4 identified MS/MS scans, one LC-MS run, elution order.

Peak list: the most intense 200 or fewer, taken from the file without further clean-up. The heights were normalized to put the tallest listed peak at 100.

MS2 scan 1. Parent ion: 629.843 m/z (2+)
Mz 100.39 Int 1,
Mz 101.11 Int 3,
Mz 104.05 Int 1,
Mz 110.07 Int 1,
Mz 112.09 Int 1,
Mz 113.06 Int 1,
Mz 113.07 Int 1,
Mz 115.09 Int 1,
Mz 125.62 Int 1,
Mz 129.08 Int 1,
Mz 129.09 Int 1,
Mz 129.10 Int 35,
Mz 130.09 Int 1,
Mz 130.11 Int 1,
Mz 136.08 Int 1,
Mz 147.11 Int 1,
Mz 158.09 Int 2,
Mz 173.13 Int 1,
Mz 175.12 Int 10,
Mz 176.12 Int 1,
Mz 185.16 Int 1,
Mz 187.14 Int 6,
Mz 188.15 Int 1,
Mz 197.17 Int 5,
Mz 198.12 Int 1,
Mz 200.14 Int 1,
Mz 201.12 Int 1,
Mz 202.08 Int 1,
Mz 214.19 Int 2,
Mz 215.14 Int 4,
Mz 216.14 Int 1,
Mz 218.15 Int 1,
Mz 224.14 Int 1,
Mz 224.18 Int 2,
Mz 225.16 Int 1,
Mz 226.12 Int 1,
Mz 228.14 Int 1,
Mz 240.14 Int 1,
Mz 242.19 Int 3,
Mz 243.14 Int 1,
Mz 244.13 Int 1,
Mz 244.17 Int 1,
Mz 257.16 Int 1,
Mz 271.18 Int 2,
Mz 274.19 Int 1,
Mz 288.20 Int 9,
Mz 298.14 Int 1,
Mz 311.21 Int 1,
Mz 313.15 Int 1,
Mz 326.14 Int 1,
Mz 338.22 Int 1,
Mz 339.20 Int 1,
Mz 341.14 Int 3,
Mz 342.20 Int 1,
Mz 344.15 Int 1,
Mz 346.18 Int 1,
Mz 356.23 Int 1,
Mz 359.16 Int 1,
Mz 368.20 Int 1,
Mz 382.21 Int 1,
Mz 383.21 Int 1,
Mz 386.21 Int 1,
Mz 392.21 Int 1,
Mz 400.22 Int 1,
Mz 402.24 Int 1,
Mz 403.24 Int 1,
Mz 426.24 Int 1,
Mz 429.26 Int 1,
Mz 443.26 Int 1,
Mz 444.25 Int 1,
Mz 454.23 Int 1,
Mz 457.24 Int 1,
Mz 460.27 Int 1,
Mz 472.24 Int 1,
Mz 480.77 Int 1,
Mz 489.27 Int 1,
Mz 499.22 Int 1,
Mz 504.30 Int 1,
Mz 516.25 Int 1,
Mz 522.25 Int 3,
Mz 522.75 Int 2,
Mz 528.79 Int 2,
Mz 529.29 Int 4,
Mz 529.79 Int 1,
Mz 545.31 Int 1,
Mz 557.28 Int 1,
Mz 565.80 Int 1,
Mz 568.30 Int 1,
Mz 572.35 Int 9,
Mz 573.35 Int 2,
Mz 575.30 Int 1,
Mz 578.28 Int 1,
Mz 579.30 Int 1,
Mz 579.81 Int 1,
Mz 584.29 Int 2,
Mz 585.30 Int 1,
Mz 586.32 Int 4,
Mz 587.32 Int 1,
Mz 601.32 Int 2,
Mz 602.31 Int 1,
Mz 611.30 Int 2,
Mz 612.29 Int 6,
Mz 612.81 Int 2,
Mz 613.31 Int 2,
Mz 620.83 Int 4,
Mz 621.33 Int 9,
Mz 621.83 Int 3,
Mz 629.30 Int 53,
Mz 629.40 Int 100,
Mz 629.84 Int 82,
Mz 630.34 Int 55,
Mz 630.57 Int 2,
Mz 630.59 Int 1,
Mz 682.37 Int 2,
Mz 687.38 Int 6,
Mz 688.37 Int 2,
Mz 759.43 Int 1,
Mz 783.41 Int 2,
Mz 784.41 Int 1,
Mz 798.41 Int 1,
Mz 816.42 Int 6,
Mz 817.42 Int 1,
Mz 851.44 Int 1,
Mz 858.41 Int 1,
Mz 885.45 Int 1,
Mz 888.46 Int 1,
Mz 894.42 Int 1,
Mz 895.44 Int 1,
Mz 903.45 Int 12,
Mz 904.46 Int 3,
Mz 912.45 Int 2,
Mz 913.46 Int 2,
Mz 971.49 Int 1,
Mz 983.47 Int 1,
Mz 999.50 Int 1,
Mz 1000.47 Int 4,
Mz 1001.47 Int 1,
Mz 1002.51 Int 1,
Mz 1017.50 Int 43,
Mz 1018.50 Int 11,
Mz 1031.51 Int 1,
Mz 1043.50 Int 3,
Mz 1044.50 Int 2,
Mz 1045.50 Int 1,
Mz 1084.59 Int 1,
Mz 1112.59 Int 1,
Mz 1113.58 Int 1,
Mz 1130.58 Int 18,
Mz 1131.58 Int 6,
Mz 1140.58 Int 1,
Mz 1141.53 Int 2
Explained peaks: 175.12 [y1 +R]; 288.20 [y2 +L]; 572.35 [y5 +GNI]; 687.38 [y6 +D]; 816.42 [y7 +E]; 903.45 [y8 +S]; 1017.50 [y9 +N]; 1130.58 [y10 +I]; 565.80 [y10++]; 242.19 [b2 +KI]; 356.23 [b3 +N]; 443.26 [b4 +S]; 971.49 [b9]; 158.09 [y1-NH3]; 271.18 [y2-NH3]; 798.41 [y7-H2O]; 885.45 [y8-H2O]; 1000.47 [y9-NH3]; 557.28 [y10-NH3++]; 224.18 [b2-H2O]; 225.16 [b2-NH3]; 338.22 [b3-H2O]; 339.20 [b3-NH3]; 426.24 [b4-NH3]; 101.11 [a1]; 214.19 [a2]; 620.83 [p-H2O++]; 621.33 [p-NH3++]; 629.84 [p++]; 200.14 [internal-IN-CO]; 202.08 [internal-NS]; 228.14 [internal-IN]; 112.09 [imm R-NH3]; 176.12 [y1 isotope]; 621.83 [p-NH3++ isotope]; 630.34 [p++ isotope]; 688.37 [y6 isotope]; 817.42 [y7 isotope]; 904.46 [y8 isotope]; 1001.47 [y9-NH3 isotope]; 1018.50 [y9 isotope]; 1131.58 [y10 isotope]
Proposed peptide: KINSEDGNILR - 99%
Matched intensity: 50% | Bond coverage: 8 of 10 | Protein: Uncharacterized protein (MMP1262, Q6LXT5) | Location: 47-57
Probably mixed in: TLMETHEQIR (2+), giving 215.14 [b2]; 346.18 [b3]; 545.31 [y4]; 682.37 [y5]; 783.41 [y6]; 912.45 [y7]

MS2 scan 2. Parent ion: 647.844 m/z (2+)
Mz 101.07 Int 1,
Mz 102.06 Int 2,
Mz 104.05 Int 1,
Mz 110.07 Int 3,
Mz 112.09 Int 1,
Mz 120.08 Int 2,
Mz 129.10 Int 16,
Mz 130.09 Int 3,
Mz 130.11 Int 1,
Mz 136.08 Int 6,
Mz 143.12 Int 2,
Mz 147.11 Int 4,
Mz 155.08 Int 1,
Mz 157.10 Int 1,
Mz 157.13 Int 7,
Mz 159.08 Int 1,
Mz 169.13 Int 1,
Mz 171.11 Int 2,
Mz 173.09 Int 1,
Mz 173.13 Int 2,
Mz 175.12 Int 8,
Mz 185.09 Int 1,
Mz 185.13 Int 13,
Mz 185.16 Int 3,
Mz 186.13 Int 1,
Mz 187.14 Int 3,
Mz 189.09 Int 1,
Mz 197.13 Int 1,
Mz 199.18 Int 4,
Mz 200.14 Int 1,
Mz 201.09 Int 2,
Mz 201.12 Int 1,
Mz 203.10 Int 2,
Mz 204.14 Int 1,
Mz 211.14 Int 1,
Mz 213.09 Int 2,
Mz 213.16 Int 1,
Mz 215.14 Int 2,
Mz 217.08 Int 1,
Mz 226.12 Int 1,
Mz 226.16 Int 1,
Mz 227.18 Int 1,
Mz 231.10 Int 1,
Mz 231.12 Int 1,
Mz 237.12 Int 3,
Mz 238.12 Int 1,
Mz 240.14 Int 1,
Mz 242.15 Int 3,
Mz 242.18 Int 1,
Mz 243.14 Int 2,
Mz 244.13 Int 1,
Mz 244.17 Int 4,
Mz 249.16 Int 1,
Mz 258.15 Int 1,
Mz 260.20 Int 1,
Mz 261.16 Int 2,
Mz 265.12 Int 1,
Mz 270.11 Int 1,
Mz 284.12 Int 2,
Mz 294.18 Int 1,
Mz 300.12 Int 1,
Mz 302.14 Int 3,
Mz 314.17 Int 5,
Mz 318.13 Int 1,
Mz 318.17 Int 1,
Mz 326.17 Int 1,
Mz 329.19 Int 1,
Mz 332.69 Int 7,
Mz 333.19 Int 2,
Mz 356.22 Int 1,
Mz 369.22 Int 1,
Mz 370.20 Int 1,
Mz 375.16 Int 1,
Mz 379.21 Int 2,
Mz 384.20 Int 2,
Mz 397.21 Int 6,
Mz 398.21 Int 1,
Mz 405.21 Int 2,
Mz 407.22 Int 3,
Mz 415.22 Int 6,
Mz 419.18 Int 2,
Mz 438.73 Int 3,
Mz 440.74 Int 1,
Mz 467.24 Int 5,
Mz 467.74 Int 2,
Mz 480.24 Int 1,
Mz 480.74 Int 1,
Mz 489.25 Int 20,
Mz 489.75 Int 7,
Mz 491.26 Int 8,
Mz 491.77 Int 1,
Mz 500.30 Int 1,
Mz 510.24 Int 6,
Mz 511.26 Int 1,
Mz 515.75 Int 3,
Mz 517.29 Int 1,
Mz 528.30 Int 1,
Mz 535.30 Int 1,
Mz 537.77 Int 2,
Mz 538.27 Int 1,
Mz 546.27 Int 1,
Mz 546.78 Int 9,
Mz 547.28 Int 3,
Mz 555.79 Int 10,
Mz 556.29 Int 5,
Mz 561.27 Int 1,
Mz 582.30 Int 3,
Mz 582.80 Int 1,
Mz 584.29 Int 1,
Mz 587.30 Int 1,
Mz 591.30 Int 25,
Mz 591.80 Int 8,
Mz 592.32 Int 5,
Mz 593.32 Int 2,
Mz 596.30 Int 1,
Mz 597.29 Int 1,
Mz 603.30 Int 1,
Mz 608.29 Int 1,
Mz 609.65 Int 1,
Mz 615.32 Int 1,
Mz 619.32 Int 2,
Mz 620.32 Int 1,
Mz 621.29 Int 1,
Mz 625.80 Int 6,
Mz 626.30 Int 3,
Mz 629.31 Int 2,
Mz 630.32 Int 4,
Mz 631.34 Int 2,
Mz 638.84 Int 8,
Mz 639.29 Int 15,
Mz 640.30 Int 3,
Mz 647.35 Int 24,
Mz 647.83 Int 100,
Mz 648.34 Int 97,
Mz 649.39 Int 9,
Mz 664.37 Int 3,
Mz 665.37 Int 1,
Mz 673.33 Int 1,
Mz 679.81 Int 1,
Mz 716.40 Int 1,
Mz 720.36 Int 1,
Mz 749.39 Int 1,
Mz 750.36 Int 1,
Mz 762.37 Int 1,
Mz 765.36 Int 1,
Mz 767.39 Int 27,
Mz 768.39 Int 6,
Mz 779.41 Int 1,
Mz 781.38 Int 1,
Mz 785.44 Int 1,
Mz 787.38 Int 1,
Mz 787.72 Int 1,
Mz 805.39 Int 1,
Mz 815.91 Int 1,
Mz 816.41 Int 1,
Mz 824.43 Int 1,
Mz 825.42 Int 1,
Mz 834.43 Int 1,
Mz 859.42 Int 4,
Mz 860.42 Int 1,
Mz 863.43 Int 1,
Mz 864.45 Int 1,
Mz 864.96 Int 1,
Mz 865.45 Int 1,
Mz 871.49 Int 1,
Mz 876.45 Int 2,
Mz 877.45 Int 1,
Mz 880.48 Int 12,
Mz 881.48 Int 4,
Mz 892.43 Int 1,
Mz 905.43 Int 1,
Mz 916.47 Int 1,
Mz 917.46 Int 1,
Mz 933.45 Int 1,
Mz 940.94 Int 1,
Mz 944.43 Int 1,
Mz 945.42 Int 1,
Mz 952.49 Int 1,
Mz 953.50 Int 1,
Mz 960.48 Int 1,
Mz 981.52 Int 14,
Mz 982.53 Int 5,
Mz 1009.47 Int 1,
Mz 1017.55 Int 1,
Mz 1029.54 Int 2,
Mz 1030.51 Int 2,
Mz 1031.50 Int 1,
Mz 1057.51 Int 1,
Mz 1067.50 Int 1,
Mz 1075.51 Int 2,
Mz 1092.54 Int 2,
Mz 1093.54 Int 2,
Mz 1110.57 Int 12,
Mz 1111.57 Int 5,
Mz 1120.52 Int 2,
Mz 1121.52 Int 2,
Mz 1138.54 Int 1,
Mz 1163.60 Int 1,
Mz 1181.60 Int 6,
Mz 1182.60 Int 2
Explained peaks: 175.12 [y1 +R]; 379.21 [y3 +GF]; 639.29 [y5 +EM]; 767.39 [y6 +K]; 880.48 [y7 +I]; 440.74 [y7++]; 981.52 [y8 +T]; 491.26 [y8++]; 1110.57 [y9 +E]; 555.79 [y9++]; 1181.60 [y10 +A]; 591.30 [y10++]; 185.13 [b2 +IA]; 314.17 [b3 +E]; 415.22 [b4 +T]; 528.30 [b5 +I]; 785.44 [b7 +KE]; 621.29 [y5-H2O]; 750.36 [y6-NH3]; 1093.54 [y9-NH3]; 546.78 [y9-H2O++]; 1163.60 [y10-H2O]; 582.30 [y10-H2O++]; 397.21 [b4-H2O]; 157.13 [a2]; 638.84 [p-H2O++]; 173.09 [internal-AE-CO]; 187.14 [internal-TI-CO]; 197.13 [internal-TI-H2O]; 201.09 [internal-AE]; 203.10 [internal-ET-CO]; 213.09 [internal-ET-H2O]; 215.14 [internal-TI]; 231.10 [internal-ET]; 240.14 [internal-KE-H2O]; 258.15 [internal-KE]; 284.12 [internal-AET-H2O]; 302.14 [internal-AET]; 102.06 [imm E]; 104.05 [imm M]; 112.09 [imm R-NH3]; 120.08 [imm F]; 398.21 [b4-H2O isotope]; 491.77 [y8++ isotope]; 547.28 [y9-H2O++ isotope]; 556.29 [y9++ isotope]; 582.80 [y10-H2O++ isotope]; 591.80 [y10++ isotope]; 640.30 [y5 isotope]; 768.39 [y6 isotope]; 881.48 [y7 isotope]; 982.53 [y8 isotope]; 1111.57 [y9 isotope]; 1182.60 [y10 isotope]
Proposed peptide: IAETIKEMGFR - 99%
Matched intensity: 36% | Bond coverage: 9 of 10 | Protein: Glycoside hydrolase, family 57 (MMP1291, Q6LXQ8) | Location: 152-162

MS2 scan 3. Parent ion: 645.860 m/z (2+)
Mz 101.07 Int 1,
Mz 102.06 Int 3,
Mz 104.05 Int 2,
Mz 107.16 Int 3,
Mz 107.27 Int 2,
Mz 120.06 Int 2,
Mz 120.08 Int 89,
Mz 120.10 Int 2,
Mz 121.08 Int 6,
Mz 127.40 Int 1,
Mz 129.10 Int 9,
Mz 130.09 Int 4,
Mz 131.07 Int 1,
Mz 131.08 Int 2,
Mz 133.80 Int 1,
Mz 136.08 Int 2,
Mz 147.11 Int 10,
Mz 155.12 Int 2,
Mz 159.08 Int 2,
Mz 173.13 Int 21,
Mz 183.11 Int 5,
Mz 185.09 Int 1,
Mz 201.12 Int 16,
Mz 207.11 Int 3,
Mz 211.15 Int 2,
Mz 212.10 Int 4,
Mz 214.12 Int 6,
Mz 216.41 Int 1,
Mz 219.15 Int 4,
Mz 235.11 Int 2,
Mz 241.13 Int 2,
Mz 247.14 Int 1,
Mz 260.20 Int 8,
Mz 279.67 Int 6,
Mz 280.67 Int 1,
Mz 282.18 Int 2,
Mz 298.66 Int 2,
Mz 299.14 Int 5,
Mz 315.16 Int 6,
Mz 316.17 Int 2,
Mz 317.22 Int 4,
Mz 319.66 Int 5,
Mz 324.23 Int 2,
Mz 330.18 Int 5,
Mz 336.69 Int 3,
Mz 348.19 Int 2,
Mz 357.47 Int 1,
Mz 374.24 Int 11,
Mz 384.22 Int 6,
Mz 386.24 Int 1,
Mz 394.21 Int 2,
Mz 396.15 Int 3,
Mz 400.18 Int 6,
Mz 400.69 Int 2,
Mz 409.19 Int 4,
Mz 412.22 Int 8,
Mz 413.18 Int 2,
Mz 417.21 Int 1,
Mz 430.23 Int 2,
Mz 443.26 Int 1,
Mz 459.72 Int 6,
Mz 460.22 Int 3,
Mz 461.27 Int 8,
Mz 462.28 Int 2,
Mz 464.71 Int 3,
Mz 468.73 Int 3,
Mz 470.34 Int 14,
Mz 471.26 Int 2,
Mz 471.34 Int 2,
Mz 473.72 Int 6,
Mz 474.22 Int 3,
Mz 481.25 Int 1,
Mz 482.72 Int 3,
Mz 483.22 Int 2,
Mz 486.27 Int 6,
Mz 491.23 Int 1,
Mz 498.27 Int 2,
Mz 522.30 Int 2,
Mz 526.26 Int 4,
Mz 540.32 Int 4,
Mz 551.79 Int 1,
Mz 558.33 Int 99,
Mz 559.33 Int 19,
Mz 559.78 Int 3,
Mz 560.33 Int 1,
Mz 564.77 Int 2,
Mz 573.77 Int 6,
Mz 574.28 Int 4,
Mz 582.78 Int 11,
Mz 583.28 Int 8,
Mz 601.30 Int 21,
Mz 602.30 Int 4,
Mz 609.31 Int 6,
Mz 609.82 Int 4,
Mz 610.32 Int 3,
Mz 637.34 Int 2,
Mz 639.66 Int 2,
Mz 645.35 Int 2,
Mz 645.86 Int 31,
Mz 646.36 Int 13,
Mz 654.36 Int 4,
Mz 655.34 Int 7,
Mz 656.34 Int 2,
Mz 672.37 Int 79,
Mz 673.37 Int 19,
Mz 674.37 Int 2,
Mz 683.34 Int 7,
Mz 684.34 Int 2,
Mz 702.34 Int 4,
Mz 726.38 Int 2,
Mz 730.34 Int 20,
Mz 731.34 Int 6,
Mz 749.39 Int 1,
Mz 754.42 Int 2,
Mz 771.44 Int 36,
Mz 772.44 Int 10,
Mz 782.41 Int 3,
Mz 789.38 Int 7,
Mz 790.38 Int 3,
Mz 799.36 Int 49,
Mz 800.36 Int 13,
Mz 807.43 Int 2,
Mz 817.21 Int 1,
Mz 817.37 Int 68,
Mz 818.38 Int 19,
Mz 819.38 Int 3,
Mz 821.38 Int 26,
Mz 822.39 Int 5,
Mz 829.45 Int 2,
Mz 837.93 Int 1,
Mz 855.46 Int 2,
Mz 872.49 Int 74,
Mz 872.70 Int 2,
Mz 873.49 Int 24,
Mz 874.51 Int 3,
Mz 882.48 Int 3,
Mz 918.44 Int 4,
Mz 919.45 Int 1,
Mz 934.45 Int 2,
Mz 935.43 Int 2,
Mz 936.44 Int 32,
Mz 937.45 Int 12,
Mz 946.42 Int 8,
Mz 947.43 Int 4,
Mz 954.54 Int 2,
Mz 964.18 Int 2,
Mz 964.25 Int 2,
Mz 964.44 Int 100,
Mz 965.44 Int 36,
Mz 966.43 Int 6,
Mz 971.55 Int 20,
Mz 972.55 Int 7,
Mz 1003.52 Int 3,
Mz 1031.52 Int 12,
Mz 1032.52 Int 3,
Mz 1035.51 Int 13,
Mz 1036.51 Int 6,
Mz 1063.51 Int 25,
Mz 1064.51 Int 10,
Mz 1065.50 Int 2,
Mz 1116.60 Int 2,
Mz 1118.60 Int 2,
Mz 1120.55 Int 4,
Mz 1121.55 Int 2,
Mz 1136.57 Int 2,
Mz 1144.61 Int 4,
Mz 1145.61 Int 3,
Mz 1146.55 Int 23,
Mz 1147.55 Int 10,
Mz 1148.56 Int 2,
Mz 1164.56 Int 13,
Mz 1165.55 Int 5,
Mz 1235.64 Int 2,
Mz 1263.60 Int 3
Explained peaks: 147.11 [y1 +K]; 260.20 [y2 +L]; 470.34 [y4 +PL]; 159.08 [b2 +SA]; 821.38 [b7]; 918.44 [b8 +P]; 459.72 [b8++]; 1031.52 [b9 +L]; 1144.61 [b10 +L]; 129.10 [y1-H2O]; 130.09 [y1-NH3]; 131.08 [a2]; 1003.52 [a9]; 1116.60 [a10]; 645.86 [p++]; 136.08 [imm Y]; 460.22 [b8++ isotope]; 471.34 [y4 isotope]; 646.36 [p++ isotope]; 822.39 [b7 isotope]; 1032.52 [b9 isotope]; 1145.61 [b10 isotope]
Proposed peptide: SAYDRIDPLLK - 90%
Matched intensity: 11% | Bond coverage: 5 of 10 | Protein: FIST N domain protein (MMP1305, Q6LXP4) | Location: 432-442
Probably mixed in: TRIDDESFVTVNPSGGLK (3+), giving 317.22 [y3]; 374.24 [y4]; 461.27 [y5]; 486.27 [b4]; 558.33 [y6]; 601.30 [b5]; 672.37 [y7]; 730.34 [b6]; 771.44 [y8]; 817.37 [b7]; 872.49 [y9]; 964.44 [b8]; 971.55 [y10]; 1063.51 [b9]; 1164.56 [b10]

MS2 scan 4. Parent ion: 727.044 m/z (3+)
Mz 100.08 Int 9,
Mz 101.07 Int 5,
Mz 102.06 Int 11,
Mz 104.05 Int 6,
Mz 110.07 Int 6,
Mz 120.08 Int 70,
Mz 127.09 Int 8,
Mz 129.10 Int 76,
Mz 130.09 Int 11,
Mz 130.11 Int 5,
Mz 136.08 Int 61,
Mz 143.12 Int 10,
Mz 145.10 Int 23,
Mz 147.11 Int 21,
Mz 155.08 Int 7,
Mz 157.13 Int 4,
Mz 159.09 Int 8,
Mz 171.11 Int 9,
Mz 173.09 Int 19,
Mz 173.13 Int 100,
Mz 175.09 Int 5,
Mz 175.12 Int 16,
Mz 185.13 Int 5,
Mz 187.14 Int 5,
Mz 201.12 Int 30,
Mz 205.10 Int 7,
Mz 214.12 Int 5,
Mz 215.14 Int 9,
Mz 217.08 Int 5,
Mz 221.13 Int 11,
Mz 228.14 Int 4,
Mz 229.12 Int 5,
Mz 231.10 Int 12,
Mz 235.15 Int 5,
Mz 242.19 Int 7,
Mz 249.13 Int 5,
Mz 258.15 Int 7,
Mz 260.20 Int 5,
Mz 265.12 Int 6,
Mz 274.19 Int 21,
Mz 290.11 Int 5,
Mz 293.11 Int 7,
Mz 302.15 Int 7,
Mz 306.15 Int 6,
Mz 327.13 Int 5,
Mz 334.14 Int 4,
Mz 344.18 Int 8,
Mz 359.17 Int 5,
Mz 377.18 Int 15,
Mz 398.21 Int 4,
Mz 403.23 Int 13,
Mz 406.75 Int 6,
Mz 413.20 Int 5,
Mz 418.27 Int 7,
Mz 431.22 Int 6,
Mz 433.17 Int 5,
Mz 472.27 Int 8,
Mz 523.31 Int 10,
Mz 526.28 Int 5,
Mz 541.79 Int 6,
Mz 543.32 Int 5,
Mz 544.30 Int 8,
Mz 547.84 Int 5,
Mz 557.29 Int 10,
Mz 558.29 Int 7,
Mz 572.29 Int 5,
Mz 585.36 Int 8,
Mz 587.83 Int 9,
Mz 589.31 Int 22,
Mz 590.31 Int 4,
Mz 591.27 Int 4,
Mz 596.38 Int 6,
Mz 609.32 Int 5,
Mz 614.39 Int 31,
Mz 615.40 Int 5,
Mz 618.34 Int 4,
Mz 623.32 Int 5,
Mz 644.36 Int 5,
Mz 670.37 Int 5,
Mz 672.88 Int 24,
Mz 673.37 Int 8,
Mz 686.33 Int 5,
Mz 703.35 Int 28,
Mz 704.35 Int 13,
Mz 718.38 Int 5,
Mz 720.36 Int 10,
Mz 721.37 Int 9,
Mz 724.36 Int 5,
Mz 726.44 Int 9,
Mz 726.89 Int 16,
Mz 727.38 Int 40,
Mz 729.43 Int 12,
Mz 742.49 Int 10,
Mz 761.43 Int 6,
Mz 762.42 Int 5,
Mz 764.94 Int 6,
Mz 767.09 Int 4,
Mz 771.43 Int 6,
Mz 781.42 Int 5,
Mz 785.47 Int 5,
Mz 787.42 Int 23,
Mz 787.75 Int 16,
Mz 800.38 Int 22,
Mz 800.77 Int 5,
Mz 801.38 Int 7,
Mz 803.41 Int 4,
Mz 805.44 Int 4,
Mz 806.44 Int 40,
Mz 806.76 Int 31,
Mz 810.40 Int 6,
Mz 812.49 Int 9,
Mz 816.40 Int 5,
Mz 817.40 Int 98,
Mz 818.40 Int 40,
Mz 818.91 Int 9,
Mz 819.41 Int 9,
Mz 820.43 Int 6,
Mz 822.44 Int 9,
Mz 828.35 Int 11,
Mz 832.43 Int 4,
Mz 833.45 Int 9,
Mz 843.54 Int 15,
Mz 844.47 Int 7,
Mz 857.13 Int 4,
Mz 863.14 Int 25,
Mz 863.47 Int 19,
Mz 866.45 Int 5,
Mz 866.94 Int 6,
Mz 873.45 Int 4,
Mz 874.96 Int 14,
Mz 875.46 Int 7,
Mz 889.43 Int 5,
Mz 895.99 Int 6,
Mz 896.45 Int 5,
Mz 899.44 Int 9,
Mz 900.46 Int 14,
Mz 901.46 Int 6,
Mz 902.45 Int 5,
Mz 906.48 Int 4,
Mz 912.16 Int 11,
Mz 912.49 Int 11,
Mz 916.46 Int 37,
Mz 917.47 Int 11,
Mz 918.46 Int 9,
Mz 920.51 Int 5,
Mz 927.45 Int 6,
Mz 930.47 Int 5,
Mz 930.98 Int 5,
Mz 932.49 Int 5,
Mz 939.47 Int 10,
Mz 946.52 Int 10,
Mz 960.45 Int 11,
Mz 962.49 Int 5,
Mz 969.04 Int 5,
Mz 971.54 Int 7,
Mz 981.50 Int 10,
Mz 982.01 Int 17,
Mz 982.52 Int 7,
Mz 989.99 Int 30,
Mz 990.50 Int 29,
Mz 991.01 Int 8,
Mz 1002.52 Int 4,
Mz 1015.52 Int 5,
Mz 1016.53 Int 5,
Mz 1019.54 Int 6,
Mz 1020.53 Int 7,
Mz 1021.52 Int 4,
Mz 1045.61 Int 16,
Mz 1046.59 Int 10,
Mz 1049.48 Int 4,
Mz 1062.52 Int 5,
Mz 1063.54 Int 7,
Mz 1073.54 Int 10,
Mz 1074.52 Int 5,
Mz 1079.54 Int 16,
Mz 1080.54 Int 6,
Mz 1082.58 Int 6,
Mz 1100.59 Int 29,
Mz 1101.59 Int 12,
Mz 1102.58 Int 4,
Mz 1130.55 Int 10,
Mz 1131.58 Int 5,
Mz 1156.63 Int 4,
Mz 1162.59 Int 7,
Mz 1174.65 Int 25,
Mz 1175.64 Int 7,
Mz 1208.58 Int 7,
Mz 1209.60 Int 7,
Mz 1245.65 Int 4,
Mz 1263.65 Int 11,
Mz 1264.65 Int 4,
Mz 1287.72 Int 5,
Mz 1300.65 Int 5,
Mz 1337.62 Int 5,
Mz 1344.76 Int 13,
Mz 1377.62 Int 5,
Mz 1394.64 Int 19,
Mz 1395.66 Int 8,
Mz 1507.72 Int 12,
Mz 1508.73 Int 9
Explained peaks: 175.12 [y1 +R]; 274.19 [y2 +V]; 403.23 [y3 +E]; 589.31 [y4 +W]; 703.35 [y5 +N]; 817.40 [y6 +N]; 916.46 [y7 +V]; 1079.54 [y8 +Y]; 1208.58 [y9 +E]; 1337.62 [y10 +E]; 1394.64 [y11 +G]; 1507.72 [y12 +L]; 874.96 [y14++ +LK]; 939.47 [y15++ +E]; 989.99 [y16++ +T]; 201.12 [b2 +SL]; 431.22 [b4 +TE]; 544.30 [b5 +L]; 785.47 [b7 +KL]; 971.54 [b9 +GE]; 1100.59 [b10 +E]; 1263.65 [b11 +Y]; 572.29 [y4-NH3]; 686.33 [y5-NH3]; 800.38 [y6-NH3]; 899.44 [y7-NH3]; 1377.62 [y11-NH3]; 866.45 [y14-NH3++]; 930.47 [y15-H2O++]; 981.50 [y16-NH3++]; 413.20 [b4-H2O]; 1082.58 [b10-H2O]; 541.79 [b10-H2O++]; 1245.65 [b11-H2O]; 623.32 [b11-H2O++]; 173.13 [a2]; 143.12 [internal-LG-CO]; 171.11 [internal-LG]; 187.14 [internal-LT-CO]; 214.12 [internal-VN]; 215.14 [internal-LT]; 229.12 [internal-EV]; 231.10 [internal-TE]; 242.19 [internal-LK]; 265.12 [internal-EY-CO]; 293.11 [internal-EY]; 344.18 [internal-LTE]; 377.18 [internal-YVN]; 102.06 [imm E]; 136.08 [imm Y]; 159.09 [imm W]; 801.38 [y6-NH3 isotope]; 818.40 [y6 isotope]; 819.41 [y6 2nd isotope]; 875.46 [y14++ isotope]; 917.47 [y7 isotope]; 930.98 [y15-H2O++ isotope]; 982.01 [y16-NH3++ isotope]; 1080.54 [y8 isotope]; 1101.59 [b10 isotope]; 1264.65 [b11 isotope]; 1508.73 [y12 isotope]
Proposed peptide: SLTELKLGEEYVNNWEVR - 99%
Matched intensity: 41% | Bond coverage: 16 of 17 | Protein: S-layer protein (TIGR01564 family) (MMP0569, Q6LZQ5) | Location: 343-360

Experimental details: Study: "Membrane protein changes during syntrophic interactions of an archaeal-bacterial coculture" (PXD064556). Organisms in this study: Nitratidesulfovibrio vulgaris str. Hildenborough and Methanococcus maripaludis S2. Conditions of this sample: treatment: monoculture; material: whole cells; medium: CCMA medium, anaerobic, 37 °C; time: stationary phase. The enzyme used for digestion was trypsin. How were the spectra acquired? On Orbitrap Exploris 480, using HCD.